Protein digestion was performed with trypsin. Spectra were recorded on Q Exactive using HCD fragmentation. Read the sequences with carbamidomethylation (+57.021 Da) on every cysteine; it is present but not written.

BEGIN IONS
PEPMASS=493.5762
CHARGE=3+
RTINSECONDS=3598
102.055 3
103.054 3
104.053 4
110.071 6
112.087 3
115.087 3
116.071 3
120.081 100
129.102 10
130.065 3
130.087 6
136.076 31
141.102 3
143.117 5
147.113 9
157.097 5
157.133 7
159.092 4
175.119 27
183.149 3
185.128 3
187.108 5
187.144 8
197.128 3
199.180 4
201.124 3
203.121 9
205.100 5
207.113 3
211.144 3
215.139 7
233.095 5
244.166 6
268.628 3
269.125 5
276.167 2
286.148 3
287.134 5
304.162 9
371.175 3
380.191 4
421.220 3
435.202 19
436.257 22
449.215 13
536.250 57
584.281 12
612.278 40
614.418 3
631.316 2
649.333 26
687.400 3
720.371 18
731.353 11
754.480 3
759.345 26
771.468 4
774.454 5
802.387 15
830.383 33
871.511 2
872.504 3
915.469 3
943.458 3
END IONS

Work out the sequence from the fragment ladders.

In neutral form, the 3+ precursor at m/z 493.5762 has a mass of 1477.707 Da.

y series | from C-terminus | start H2O + H+ (19.018):
y1 175.119: +156.101 = R
y2 304.162: +129.043 = E
y3 435.202: +131.040 = M
y4 536.250: +101.048 = T
y5 649.333: +113.083 = L/I
y6 720.371: +71.038 = A
From: last y ion; to: whole peptide (MH+); difference: 758.34 = a stretch that the mass alone does not identify

b ladder, read from the N-terminal end, beginning with a proton (1.007):
b2 286.148: +285.141 = perhaps E + R, or V + W (order unknown)
b3 449.215: +163.067 = Y
b4 612.278: +163.063 = Y
b5 759.345: +147.067 = F
b6 830.383: +71.038 = A
b7 943.458: +113.075 = L/I

Reading, N- to C-terminus: <gap 285.141>YYFALTMER (unresolved stretches are given as masses). Mass does not tell L from I, so L stands for either.

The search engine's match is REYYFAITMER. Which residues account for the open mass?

285.141: RE, 285.144 by calculation
Total: 1477.702 Da calculated, 1477.707 Da from the precursor.

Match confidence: firm
Annotation:
y1 +R: 175.12
y2 +E: 304.16
y3 +M: 435.20
y4 +T: 536.25
y4(2+): 268.63
y5 +I: 649.33
y6 +A: 720.37
b2 +RE: 286.15
b3 +Y: 449.22
b4 +Y: 612.28
b5 +F: 759.35
b6 +A: 830.38
b7 +I: 943.46
y2-NH3: 287.13
b2-NH3: 269.13
b5-H2O(2+): 371.18
a3: 421.22
a4: 584.28
a5: 731.35
a6: 802.39
a7: 915.47
internal-AI-CO: 157.13
internal-AI: 185.13
internal-IT-CO: 187.14
internal-IT-H2O: 197.13
internal-TM-CO: 205.10
internal-IT: 215.14
internal-TM: 233.10
imm(E): 102.06
imm(M): 104.05
imm(R-NH3): 112.09
imm(F): 120.08
imm(Y): 136.08